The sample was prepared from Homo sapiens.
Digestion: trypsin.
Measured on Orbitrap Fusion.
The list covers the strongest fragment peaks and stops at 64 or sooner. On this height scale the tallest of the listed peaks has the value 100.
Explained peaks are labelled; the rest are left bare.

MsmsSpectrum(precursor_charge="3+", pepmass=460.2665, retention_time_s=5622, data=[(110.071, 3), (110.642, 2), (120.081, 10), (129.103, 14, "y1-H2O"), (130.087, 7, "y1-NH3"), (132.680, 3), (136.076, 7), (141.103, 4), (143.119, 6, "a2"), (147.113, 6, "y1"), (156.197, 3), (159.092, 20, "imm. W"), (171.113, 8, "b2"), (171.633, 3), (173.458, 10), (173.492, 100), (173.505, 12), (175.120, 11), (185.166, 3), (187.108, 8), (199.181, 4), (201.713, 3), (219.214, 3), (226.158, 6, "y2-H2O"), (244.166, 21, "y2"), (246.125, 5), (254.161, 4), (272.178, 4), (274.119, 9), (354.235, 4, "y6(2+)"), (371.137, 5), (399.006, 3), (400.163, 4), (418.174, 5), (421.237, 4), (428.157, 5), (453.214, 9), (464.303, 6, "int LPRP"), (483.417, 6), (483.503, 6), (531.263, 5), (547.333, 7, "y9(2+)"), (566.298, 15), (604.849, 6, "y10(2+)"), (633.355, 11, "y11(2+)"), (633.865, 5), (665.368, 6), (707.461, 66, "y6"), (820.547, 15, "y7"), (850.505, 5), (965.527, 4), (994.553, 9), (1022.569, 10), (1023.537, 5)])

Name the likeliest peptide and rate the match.
LGDSWLPRPIPK
P(correct): 99%
Other contenders: -

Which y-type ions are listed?
y1, y2, y6, y7, y9, y10 and y11.